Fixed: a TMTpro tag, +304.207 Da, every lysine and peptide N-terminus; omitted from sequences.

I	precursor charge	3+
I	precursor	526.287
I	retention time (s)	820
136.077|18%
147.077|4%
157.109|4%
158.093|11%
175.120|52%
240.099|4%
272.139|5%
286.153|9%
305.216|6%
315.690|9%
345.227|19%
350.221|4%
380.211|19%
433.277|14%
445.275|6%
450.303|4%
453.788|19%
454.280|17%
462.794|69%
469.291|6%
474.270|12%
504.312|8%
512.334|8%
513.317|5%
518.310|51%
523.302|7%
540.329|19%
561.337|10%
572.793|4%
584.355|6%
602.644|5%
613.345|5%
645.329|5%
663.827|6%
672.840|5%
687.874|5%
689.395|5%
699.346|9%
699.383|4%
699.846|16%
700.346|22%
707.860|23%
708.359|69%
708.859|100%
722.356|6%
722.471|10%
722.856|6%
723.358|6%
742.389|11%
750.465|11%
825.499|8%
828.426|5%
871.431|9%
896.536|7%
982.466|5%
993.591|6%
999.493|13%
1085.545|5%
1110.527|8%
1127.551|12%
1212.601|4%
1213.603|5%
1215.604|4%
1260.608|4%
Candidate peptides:
1. QQQEEREGLR, secure
PTMs: only the fixed ones | Chemical formula: C58[13C]7H110N20[15N]2O23 | Calculated monoisotopic mass: 1575.8290 Da | Explained intensity: 26% | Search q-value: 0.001 | Neutral mass: 1575.839 Da
Assigned peaks:
y1-H2O+ 157.109
y1-NH3+ 158.093
y1+ 175.120
tag ion 305.216
y5++ 315.690
y3+ 345.227
y6++ 380.211
b1+ 433.277
y4+ 474.270
b2+ 561.337
y9++ 572.793
y5-NH3+ 613.345
b8++ 645.329
b3+ 689.395
y6-NH3+ 742.389
y7-NH3+ 871.431
y8-NH3+ 999.493
y9-NH3+ 1127.551
b7-NH3+ 1215.604

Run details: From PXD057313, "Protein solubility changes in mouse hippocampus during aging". The sample was sourced from Mus musculus. Conditions of this sample: run type: fraction series; material: hippocampus; fraction: 11. Digest: trypsin. Data were collected with HCD fragmentation on Orbitrap Exploris 480.